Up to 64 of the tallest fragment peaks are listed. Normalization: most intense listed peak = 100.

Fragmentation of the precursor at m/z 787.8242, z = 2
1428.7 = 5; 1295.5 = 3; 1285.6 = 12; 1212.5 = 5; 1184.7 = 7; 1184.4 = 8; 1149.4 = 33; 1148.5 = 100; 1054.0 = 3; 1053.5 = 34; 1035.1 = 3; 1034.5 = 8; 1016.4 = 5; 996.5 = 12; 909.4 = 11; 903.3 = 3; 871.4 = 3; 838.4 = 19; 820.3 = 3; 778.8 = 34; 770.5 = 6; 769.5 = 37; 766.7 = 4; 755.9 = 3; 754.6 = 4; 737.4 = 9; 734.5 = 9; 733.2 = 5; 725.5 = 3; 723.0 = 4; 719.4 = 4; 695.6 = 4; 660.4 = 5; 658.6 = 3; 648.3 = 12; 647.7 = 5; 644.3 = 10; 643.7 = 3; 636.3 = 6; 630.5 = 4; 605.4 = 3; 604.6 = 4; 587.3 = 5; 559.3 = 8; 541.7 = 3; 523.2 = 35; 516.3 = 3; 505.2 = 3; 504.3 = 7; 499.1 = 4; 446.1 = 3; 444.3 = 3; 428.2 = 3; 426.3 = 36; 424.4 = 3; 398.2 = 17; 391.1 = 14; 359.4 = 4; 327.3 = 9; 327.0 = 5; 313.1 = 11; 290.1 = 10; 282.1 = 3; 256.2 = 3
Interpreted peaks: 523.2 y4+, 636.3 y5+ +I, 909.4 y8+ +ATT, 996.5 y9+ +S, 1053.5 y10+ +G, 1285.6 y12+ +TM, 290.1 b2+ +C(+57.02)E, 391.1 b3+ +T, 1212.5 b11+, 1428.7 b13+ +TD, 504.3 b4-H2O+, 648.3 b6-H2O+, 1034.5 b10-H2O+, 1295.5 b12-H2O+, 737.4 y6+ or b7+, 838.4 y7+ or b8+, 778.8 p-H2O++
Assignment: C(+57.02)ETMGSATTIC(+57.02)TDK - confident
Modifications: carbamidomethylation on C1 and carbamidomethylation on C11 | Precursor error: -5.3 ppm | Explained intensity: 36% | Backbone bonds with an ion: 9 of 13 | Species: Prymnesium parvum | Measured neutral mass: 1573.634 Da

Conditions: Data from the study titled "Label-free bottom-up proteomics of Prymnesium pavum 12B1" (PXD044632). The specimen is from Prymnesium parvum. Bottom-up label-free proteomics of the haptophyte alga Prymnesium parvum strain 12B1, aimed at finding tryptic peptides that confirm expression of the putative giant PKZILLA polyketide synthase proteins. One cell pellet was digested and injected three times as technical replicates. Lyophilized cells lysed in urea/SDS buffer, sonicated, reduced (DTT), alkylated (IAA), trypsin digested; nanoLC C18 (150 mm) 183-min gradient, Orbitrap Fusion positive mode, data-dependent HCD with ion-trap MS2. The digest was prepared with trypsin. For these measurements the instrument was Orbitrap Fusion and fragmentation was done by CID. MS2 resolution: low (0.5 m/z tolerance).